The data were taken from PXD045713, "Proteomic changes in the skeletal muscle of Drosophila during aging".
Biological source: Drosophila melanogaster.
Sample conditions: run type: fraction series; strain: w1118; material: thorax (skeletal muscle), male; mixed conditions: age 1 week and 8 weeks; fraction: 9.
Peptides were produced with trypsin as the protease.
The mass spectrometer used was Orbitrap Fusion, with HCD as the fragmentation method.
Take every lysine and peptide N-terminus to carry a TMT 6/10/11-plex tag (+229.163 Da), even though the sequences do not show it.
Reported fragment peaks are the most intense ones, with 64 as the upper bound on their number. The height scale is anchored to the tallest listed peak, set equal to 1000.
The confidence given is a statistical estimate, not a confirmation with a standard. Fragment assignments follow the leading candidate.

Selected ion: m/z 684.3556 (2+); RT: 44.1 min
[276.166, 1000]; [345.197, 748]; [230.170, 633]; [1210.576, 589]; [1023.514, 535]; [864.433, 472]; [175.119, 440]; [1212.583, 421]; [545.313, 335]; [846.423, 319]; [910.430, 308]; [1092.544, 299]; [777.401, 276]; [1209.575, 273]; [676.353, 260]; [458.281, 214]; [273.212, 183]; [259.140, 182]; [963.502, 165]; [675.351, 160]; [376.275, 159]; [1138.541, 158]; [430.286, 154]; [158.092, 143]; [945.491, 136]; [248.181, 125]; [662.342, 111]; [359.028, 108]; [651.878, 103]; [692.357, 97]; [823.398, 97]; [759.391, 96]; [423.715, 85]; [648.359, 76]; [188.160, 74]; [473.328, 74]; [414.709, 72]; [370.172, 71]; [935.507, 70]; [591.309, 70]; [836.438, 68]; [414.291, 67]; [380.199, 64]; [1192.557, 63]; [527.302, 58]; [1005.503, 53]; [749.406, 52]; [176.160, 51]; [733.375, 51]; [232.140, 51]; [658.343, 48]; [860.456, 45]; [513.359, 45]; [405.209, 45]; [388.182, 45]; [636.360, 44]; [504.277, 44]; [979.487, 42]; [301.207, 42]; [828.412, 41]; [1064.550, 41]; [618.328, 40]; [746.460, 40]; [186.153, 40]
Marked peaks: y1-NH3 (158.092), y1 (175.119), whole tag (230.170), y2-NH3 (259.140), y2 (276.166), b1 (345.197), y3-NH3 (388.182), y3 (405.209), a2 (430.286), b2 (458.281), y4 (504.277), b3-H2O (527.302), b3 (545.313), y5 (591.309), a4 (648.359), b4-H2O (658.343), precursor-H2O(2+) (675.351), b4 (676.353), y6 (692.357), a5 (749.406), b5-H2O (759.391), b5 (777.401), y7 (823.398), a6 (836.438), b6-H2O (846.423), b6 (864.433), y8 (910.430), a7 (935.507), b7-H2O (945.491), b7 (963.502), y9-H2O (1005.503), y9 (1023.514), a8 (1064.550), b8 (1092.544)
Candidate: DISMTSVETR
Confidence: 0.99
Runners-up: -
Modified residues: only the fixed ones | Chemical formula: C53[13C]4H99N14[15N]O21S | Precursor error: +0.1 ppm | Bonds covered: 9 of 9 | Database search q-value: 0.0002 | Order not shown by the fragments: none